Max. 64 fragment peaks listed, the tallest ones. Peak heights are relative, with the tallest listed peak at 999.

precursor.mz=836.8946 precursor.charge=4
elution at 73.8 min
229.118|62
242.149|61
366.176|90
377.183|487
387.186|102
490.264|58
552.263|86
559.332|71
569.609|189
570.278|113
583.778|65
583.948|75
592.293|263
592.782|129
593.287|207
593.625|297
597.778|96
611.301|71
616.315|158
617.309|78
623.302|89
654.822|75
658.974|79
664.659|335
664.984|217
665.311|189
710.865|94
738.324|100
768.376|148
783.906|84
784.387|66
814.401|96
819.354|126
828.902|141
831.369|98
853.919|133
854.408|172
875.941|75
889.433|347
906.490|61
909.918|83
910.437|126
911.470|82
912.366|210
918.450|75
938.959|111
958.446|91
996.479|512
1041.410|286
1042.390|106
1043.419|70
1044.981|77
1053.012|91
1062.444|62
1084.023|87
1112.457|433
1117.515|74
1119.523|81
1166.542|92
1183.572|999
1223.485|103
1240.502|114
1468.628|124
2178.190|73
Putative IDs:
* HIDIHPENTHILDGNAVDLQAEC[+71.0371]DAFEEK, good, 90%
Elemental formula: C143H218N40O51S; Calculated mass: 3343.5415 Da; Mass error: +2.3 ppm; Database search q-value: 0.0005; Protein: Glucosamine-6-phosphate deaminase 1 (GNPDA1, P46926); Protein positions: 96-124; Organism: Homo sapiens; Neutral mass: 3343.549 Da; Order not shown by the fragments: H1-D3, I4-H5, P6-H10, G14-N15, F26-K29
Fragment ions: 552.263 -> y4, 623.302 -> y5 +A, 738.324 -> y6 +D, 912.366 -> y7 +C[+71.0371], 1041.410 -> y8 +E, 1112.457 -> y9 +A, 1240.502 -> y10 +Q, 1468.628 -> y12 +DL, 366.176 -> b3 +HID, 616.315 -> b5 +IH, 597.778 -> b10²⁺, 710.865 -> b12²⁺ +IL, 768.376 -> b13²⁺ +D, 853.919 -> b15²⁺ +GN, 569.609 -> b15³⁺, 889.433 -> b16²⁺ +A, 593.287 -> b16³⁺, 938.959 -> b17²⁺ +V, 996.479 -> b18²⁺ +D, 664.659 -> b18³⁺, 1053.012 -> b19²⁺ +L, 387.186 -> y3-H2O, 1223.485 -> y10-NH3, 229.118 -> int(ID), 242.149 -> int(LQ), 593.625 -> b16³⁺ 13C

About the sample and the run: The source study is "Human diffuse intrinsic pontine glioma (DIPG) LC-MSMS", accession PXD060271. Sample organism: Homo sapiens. The sample: material: cells; extract: anti-Flag immunoprecipitation. Protease used: trypsin. Measured on Q Exactive HF (HCD).